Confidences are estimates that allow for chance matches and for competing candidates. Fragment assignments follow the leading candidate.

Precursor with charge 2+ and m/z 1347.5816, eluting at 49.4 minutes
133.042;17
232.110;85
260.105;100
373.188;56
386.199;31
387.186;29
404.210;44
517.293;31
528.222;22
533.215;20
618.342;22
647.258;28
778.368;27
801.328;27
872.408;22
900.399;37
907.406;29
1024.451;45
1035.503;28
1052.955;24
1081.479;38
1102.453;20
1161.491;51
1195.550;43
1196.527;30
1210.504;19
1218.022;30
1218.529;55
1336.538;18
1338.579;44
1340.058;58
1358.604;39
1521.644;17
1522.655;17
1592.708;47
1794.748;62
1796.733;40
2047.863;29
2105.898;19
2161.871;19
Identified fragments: 404.21 = y3 +QEK, 517.29 = y4 +I, 618.34 = y5 +T, 778.37 = y6 +C[Carbamidomethyl], 907.41 = y7 +E, 1035.50 = y8 +K, 1195.55 = y9 +C[Carbamidomethyl], 1358.60 = y10 +Y, 1521.64 = y11 +Y, 1592.71 = y12 +A, 1794.75 = y14 +SD, 2047.86 = y17 +PGV, 1024.45 = y17++, 1052.96 = y18++ +G, 1081.48 = y19++ +G, 1161.49 = y20++ +C[Carbamidomethyl], 1218.02 = y21++ +I, 260.11 = b2 +C[Carbamidomethyl]V, 373.19 = b3 +I, 533.22 = b4 +C[Carbamidomethyl], 647.26 = b6 +GG, 801.33 = b8 +PG, 900.40 = b9 +V, 1102.45 = b11 +SD, 1336.54 = b13 +AY, 386.20 = y3-H2O, 387.19 = y3-NH3, 133.04 = a1, 232.11 = a2, 872.41 = a9, 1338.58 = precursor-H2O++, 1218.53 = y21++ M+1, 1522.66 = y11 M+1
Putative peptide: C[Carbamidomethyl]VIC[Carbamidomethyl]GGPGVSDAYYC[Carbamidomethyl]KEC[Carbamidomethyl]TIQEK - near certain
Mods: carbamidomethylation on C1, carbamidomethylation on C4, carbamidomethylation on C15 and carbamidomethylation on C18
Calculated mass: 2693.1594 Da
Precursor mass error: -4.0 ppm
Cleavages seen: 17 of 22
Source protein: PHD finger-like domain-containing protein 5A (PHF5A, Q7RTV0)
Location: 58-80
Taxon: Homo sapiens
Observed mass: 2693.149 Da

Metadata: Organism(s): Homo sapiens. Digestion: trypsin. The fragments were produced by HCD.